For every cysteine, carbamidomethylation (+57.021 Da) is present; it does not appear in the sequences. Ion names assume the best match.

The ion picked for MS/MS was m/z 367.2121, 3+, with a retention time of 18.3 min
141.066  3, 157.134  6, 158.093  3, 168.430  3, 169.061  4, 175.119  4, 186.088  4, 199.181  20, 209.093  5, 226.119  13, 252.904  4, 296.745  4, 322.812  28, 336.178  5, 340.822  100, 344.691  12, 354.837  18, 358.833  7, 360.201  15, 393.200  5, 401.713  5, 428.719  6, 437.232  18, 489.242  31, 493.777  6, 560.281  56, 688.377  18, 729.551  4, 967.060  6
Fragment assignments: 158.093 (y1-17), 175.119 (y1), 186.088 (internal AN), 199.181 (a2), 336.178 (y6-17(2+)), 344.691 (y6(2+)), 360.201 (y3), 393.200 (y7-17(2+)), 401.713 (y7(2+)), 428.719 (y8-17(2+)), 437.232 (y8(2+)), 489.242 (y4), 493.777 (y9(2+)), 560.281 (y5), 688.377 (y6)
Putative peptide: ILANKAENAR
Conf.: 0.99
Theoretical neutral mass: 1098.6146 Da
Precursor error: -0.1 ppm
Intensity explained: 50%
Bonds covered: 8 of 9
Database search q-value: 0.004
Residues whose order the peaks leave open: N8-A9

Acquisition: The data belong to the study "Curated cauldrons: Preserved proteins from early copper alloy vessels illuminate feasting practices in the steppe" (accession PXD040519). Organism: Ovis aries. Recorded for this sample: material: food residue from copper-alloy cauldron; setting: archaeological burial context. Proteolysis was carried out with trypsin. Run on Q Exactive.